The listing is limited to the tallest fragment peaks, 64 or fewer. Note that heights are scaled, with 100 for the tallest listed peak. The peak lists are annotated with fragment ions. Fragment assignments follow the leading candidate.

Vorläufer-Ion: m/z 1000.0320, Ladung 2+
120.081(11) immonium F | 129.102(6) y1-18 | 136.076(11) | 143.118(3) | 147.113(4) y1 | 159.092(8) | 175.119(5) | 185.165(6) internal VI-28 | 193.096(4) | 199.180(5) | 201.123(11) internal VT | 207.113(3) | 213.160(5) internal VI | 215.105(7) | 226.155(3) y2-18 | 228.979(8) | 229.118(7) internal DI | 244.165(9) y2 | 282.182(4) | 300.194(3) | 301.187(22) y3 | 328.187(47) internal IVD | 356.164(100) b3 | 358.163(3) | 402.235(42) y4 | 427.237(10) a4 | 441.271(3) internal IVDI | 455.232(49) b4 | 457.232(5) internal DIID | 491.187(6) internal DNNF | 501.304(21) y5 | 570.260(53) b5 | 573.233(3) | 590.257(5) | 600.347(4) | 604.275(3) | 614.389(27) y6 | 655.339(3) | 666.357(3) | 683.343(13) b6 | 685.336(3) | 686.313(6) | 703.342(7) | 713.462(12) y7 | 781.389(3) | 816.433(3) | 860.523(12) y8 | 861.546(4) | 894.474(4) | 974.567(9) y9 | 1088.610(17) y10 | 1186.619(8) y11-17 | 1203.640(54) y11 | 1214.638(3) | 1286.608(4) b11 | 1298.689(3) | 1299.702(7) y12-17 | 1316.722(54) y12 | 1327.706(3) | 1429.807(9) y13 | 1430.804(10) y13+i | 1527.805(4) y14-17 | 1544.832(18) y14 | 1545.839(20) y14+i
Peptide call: C(+39.99)VIVDIIDNNFVLVTGPK (0.70)
Neutral mass: 1998.049 Da

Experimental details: Conditions of this sample: organism: Metallosphaera javensis; material: whole cells; treatment: none (host monoculture). Digest: trypsin. These are HCD spectra acquired on Orbitrap Exploris 480.